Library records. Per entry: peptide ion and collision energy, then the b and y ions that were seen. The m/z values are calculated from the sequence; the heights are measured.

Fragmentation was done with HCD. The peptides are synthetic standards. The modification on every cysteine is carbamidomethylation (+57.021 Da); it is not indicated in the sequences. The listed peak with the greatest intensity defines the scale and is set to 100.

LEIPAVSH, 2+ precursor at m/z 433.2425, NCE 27
156.08 12 y1
243.11 22 y2
243.13 100 b2
255.64 18 y5 2+
312.18 8 y6 2+
342.18 8 y3
356.22 5 b3
413.21 6 y4
510.27 98 y5
623.35 30 y6
752.39 6 y7

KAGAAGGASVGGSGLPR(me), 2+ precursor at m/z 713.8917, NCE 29
189.13 11 y1
200.14 12 b2
286.19 13 y2
328.20 26 b4
399.24 24 b5
513.28 9 b7
584.32 28 b8
649.84 8 y16 2+
657.37 74 y7
671.35 8 b9
756.44 15 y8
770.42 24 b10
843.47 48 y9
914.51 31 y10
971.53 39 y11
1028.55 100 y12
1099.59 69 y13
1141.60 14 b15
1227.64 43 y15
1298.68 41 y16

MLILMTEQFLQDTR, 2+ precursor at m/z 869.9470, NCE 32
175.12 8 y1
245.13 100 b2
276.17 49 y2
358.22 56 b3
391.19 11 y3
471.30 11 b4
519.25 16 y4
602.34 1 b5
632.34 17 y5
779.40 22 y6
907.46 21 y7
1036.51 27 y8
1137.55 64 y9
1268.59 60 y10
1381.68 39 y11
1494.76 9 y12